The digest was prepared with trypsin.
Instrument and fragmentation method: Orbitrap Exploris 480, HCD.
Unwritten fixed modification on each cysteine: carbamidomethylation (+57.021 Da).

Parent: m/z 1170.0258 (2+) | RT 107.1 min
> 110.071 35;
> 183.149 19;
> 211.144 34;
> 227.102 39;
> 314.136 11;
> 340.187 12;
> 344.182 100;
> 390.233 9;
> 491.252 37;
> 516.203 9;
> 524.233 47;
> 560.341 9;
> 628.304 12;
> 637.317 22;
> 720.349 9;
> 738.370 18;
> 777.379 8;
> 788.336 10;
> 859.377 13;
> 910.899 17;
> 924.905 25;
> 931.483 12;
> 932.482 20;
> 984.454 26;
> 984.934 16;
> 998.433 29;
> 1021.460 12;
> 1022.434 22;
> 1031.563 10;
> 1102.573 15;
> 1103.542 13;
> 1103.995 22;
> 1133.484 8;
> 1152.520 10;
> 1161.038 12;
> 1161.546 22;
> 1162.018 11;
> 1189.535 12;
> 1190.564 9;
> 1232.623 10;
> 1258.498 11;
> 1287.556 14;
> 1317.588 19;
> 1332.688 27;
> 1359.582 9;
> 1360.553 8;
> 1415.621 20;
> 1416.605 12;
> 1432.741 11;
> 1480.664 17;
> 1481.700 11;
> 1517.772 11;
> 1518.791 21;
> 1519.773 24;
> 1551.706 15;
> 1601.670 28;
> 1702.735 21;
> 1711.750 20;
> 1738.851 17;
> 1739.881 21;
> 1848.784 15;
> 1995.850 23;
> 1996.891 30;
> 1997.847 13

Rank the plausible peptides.
1. (pyro)-QVSPELTGEGAHQYACHFPLD 99%

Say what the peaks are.
110.071 = immonium H, 183.149 = internal PL-CO, 211.144 = internal PL, 227.102 = internal PE, 314.136 = internal SPE, 340.187 = internal PEL, 344.182 = y3, 491.252 = y4, 516.203 = internal ACHF, 524.233 = b5, 628.304 = y5, 637.317 = b6, 720.349 = b7-H2O, 738.370 = b7, 777.379 = b8-H2O, 788.336 = y6, 859.377 = y7, 924.905 = b17(2+), 998.433 = b18(2+), 1021.460 = y18(2+), 1022.434 = y8, 1133.484 = y9-NH3, 1161.038 = p-H2O(2+), 1161.546 = a12, 1189.535 = b12, 1287.556 = y10, 1317.588 = b13, 1415.621 = y12, 1480.664 = b14, 1551.706 = b15, 1601.670 = y14, 1702.735 = y15, 1711.750 = b16, 1848.784 = b17, 1995.850 = b18
Likely interfering peptide: VTLTNAGYSVTEAVNGAEGLATAK (2+), giving 390.233 = y4, 560.341 = y6, 931.483 = y10, 1517.772 = y16